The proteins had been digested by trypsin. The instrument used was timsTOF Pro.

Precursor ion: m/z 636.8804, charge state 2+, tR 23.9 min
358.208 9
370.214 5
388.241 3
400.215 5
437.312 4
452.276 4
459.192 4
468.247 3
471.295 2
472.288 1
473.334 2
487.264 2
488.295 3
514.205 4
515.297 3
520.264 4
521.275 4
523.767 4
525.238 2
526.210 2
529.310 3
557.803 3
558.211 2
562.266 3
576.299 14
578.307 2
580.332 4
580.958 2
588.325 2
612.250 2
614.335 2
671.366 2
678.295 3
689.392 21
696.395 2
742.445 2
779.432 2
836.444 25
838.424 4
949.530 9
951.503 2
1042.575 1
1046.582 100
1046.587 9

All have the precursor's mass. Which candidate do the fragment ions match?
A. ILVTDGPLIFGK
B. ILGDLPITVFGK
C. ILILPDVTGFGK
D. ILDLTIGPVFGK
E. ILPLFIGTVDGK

The answer is ILPLFIGTVDGK, option E. Matched b and y ions by option: 3 for A, 2 for B, 2 for C, 2 for D and 7 for E.

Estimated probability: 99%
Peak labels: y_4-H2O+ 400.215; b_4+ 437.312; internal LPLF 471.295; y_6+ 576.299; y_11++ 580.332; y_7-H2O+ 671.366; y_7+ 689.392; y_8+ 836.444; y_9+ 949.530; y_10+ 1046.587